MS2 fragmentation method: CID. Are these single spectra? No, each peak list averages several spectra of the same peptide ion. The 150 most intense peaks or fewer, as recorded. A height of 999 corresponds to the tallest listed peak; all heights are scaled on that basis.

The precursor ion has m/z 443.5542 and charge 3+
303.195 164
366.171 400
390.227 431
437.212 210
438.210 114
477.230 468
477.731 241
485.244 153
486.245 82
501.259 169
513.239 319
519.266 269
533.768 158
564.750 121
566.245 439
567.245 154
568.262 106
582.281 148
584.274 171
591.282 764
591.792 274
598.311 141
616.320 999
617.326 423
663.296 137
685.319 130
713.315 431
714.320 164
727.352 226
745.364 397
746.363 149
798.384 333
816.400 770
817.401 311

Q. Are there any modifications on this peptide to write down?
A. No, none.

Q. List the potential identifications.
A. FDLHAEPESGVK - 0.99

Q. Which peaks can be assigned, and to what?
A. y3 at 303.195 | int(DLH) at 366.171 | y4 at 390.227 | int(DLHA) at 437.212 | int(DLHA) isotope at 438.210 | y9 2+ at 477.230 | y9 2+ isotope at 477.731 | a4 at 485.244 | a4 isotope at 486.245 | y5-H2O at 501.259 | b4 at 513.239 | y5 at 519.266 | y10 2+ at 533.768 | y11-H2O 2+ at 582.281 | b5 at 584.274 | y11 2+ at 591.282 | y11 2+ isotope at 591.792 | y6-H2O at 598.311 | y6 at 616.320 | y6 isotope at 617.326 | a6 at 685.319 | b6 at 713.315 | b6 isotope at 714.320 | y7-H2O at 727.352 | y7 at 745.364 | y7 isotope at 746.363 | y8-H2O at 798.384 | y8 at 816.400 | y8 isotope at 817.401

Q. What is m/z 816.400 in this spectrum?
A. Peak at m/z 816.400, assigned y8: the last 8 residues (AEPESGVK), charge 1+.